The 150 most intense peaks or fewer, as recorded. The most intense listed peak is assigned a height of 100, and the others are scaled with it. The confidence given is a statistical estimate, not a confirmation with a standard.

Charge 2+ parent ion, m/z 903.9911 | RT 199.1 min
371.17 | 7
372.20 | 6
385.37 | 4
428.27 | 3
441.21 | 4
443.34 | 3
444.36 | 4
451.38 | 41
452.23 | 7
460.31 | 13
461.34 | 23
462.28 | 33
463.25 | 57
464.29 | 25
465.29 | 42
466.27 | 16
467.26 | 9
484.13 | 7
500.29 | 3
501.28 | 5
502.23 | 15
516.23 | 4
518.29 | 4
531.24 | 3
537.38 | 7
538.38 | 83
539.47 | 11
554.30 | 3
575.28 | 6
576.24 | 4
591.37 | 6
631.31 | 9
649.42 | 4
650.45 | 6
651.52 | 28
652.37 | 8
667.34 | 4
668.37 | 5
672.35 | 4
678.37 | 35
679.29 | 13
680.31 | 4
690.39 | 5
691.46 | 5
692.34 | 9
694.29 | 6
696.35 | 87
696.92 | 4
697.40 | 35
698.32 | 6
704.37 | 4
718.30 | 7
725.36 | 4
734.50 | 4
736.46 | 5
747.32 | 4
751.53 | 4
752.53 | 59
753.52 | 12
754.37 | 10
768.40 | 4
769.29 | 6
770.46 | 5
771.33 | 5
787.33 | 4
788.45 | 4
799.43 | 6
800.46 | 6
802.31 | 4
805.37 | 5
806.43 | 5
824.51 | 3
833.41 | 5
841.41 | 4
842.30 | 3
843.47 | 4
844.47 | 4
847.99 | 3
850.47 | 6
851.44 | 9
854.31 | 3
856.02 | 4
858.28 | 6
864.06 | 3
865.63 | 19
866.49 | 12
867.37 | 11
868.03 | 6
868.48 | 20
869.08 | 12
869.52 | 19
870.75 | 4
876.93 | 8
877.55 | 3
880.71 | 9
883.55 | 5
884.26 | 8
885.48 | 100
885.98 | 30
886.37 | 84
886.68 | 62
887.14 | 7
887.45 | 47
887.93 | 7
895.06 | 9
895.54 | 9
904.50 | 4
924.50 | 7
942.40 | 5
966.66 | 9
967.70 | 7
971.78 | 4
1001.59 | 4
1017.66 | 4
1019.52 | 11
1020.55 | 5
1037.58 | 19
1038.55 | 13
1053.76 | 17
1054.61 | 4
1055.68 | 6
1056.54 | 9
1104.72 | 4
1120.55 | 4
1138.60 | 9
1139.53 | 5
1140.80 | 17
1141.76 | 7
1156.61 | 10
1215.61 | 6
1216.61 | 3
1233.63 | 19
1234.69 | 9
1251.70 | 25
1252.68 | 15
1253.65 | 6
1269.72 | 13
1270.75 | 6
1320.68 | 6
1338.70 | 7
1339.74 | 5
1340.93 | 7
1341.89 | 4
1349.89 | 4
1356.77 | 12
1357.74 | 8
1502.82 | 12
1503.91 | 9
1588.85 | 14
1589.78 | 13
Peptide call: DSTYSLSSTLTLSK[+304.2054]
Chance of being right: 0.99
Mods: an iTRAQ 8-plex tag on K14; Molecular formula: C71[13C]7H131N18[15N]O29; Theoretical neutral mass: 1805.9565 Da; Error: +6.1 ppm; Explained intensity: 31%; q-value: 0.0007; Order not shown by the fragments: D1-T3
Peak labels:
- y1, 451.38
- y1 M+1, 452.23
- b4, 467.26
- y2, 538.38
- y2 M+1, 539.47
- b5, 554.30
- b6-H2O, 649.42
- y3, 651.52
- y3 M+1, 652.37
- b6, 667.34
- y4-H2O, 734.50
- b7-H2O, 736.46
- y4, 752.53
- y4 M+1, 753.52
- b8, 841.41
- y5, 865.63
- y5 M+1, 866.49
- parent-H2O^2, 895.06
- b9-H2O, 924.50
- b9, 942.40
- y6, 966.66
- b10-H2O, 1037.58
- b10-H2O M+1, 1038.55
- y7, 1053.76
- y7 M+1, 1054.61
- b10, 1055.68
- b11-H2O, 1138.60
- b11-H2O M+1, 1139.53
- y8, 1140.80
- y8 M+1, 1141.76
- b11, 1156.61
- b12-H2O, 1251.70
- b12-H2O M+1, 1252.68
- b12, 1269.72
- b12 M+1, 1270.75
- b13-H2O, 1338.70
- b13-H2O M+1, 1339.74
- y10, 1340.93
- y10 M+1, 1341.89
- b13, 1356.77
- b13 M+1, 1357.74
- y11, 1503.91

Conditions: The sample was taken from Mus musculus. For digestion, trypsin was used. The instrument in this experiment was Orbitrap Fusion; ions were fragmented by CID. Low-resolution MS/MS; allow 0.5 m/z on fragment masses.